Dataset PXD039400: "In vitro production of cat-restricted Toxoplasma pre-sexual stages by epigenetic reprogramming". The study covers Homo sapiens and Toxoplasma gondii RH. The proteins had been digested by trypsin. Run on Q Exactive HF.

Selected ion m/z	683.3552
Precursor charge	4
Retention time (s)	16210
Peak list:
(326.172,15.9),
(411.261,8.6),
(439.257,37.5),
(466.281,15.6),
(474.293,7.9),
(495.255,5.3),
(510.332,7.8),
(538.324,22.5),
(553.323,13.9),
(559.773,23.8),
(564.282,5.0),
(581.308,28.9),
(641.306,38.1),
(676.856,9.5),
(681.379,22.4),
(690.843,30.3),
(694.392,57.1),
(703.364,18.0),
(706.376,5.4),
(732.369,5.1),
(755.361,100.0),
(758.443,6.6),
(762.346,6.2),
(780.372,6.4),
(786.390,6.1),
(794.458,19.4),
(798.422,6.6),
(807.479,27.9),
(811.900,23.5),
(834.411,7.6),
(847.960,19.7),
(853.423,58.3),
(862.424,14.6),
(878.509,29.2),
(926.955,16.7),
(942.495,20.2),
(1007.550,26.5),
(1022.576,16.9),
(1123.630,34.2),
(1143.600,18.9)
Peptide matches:
* LGGPHGVFSHEYVELTEAIIDKYR | 0.99
Modifications: none
Chemical formula: C125H188N32O37
Calculated monoisotopic mass: 2729.3813 Da
Error: +3.8 ppm
Bond coverage: 13 of 23
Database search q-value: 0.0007
Protein match: Pyrophosphate--fructose 6-phosphate 1-phosphotransferase (BN1205_067980, B9Q857)
Position in protein: 169-192
Species: Toxoplasma gondii
Neutral mass: 2729.392 Da
Peptide ends: one end was not made by the enzyme
Residues whose order the peaks leave open: L1-H10, Y23-R24
Annotated peaks: y3 = 466.281, y4 = 581.308, y5 = 694.392, y6 = 807.479, y7 = 878.509, y8 = 1007.550, b10++ = 495.255, b11++ = 559.773, b12++ = 641.306, b13++ = 690.843, b14++ = 755.361, b15++ = 811.900, b16++ = 862.424, b17++ = 926.955, b22+++ = 798.422, y4-NH3 = 564.282, b9-H2O = 834.411, b16-H2O++ = 853.423